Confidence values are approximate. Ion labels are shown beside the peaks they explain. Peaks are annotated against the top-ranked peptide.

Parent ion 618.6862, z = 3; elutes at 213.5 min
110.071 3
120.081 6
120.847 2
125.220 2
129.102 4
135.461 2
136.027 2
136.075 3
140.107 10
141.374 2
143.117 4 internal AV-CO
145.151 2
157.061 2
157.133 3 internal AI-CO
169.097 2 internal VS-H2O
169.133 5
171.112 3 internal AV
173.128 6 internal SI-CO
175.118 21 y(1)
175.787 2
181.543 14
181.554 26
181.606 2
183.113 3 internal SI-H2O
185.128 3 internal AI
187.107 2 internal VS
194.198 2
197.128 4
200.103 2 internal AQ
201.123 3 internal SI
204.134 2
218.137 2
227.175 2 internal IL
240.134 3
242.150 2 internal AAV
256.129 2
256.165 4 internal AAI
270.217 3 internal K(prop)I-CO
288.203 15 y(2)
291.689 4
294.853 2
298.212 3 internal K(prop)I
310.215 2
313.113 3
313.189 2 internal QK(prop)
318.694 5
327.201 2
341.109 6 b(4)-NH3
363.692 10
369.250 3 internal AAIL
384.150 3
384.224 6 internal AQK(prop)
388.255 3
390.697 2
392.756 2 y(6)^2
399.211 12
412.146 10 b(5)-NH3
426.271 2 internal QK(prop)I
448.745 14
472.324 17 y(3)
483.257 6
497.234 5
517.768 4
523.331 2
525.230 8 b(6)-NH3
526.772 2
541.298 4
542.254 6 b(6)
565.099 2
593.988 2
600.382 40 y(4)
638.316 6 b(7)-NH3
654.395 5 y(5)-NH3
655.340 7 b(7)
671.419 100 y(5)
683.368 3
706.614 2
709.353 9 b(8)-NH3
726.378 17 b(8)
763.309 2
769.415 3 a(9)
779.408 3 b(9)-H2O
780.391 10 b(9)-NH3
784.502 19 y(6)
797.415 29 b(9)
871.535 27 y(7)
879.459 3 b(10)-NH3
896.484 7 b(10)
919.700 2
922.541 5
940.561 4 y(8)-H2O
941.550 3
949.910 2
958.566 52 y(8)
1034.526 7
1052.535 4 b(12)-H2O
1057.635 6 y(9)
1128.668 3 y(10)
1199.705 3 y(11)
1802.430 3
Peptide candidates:
1. NDGAAILAAVSSIAQK(prop)IR (prob. 90%)
Mass error: -0.2 ppm | Share of listed intensity explained: 69% | Backbone bonds with an ion: 12 of 17 | Protein: NADH-ubiquinone oxidoreductase 75 kDa subunit, mitochondrial (NDUFS1, P28331) | Species: Homo sapiens | Measured neutral mass: 1853.037 Da

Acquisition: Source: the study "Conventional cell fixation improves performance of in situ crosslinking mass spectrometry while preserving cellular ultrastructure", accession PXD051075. The study's record names Escherichia coli and Homo sapiens. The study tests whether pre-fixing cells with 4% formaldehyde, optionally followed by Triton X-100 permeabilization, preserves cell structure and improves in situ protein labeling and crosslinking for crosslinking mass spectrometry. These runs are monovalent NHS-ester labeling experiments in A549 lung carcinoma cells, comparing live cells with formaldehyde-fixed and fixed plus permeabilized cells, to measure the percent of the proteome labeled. Conditions of this sample: strain: A549; material: cells; treatment: no fixation; dose: 1 mM labeling reagent; time: 30 min labeling; medium: Ham's F-12K with 10% FBS. Digest: trypsin. Fragmentation was carried out by HCD, with Orbitrap Eclipse as the instrument.